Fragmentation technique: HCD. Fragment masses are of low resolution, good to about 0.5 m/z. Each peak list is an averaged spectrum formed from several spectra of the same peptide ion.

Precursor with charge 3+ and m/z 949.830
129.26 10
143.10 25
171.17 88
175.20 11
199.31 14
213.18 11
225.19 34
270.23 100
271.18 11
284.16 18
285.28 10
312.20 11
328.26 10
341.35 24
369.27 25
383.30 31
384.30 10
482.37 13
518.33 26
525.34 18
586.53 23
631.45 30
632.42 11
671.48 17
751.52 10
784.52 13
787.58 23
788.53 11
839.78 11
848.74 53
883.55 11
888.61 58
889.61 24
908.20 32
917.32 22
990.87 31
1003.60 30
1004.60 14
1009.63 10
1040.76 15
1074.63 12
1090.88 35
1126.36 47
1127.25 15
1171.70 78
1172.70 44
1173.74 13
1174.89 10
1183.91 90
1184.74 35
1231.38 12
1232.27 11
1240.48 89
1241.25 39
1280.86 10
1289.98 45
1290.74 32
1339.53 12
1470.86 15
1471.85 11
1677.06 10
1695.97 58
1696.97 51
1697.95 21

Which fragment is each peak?
175.20,y1 +R
518.33,y6
631.45,y7 +I
787.58,y9 +GV
888.61,y10 +T
1003.60,y11 +D
1074.63,y12 +A
1171.70,y13 +P
586.53,y13²⁺
1470.86,y17
1695.97,y19 +PQ
848.74,y19²⁺
917.32,y20²⁺ +H
990.87,y21²⁺ +F
1090.88,y23²⁺ +TV
1126.36,y24²⁺ +A
1183.91,y25²⁺ +D
1240.48,y26²⁺ +L
1289.98,y27²⁺ +V
1339.53,y28²⁺ +V
171.17,b2 +VA
270.23,b3 +V
369.27,b4 +V
482.37,b5 +L
1677.06,b17
908.20,y20-H2O²⁺
1231.38,y26-H2O²⁺
1280.86,y27-H2O²⁺
751.52,b8-H2O
143.10,a2
341.35,a4
632.42,y7+i
788.53,y9+i
889.61,y10+i
1004.60,y11+i
1172.70,y13+i
1471.85,y17+i
1696.97,y19+i

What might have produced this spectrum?
  VAVVLDATVFHPQGGGQPADTGVISAGGAR 99%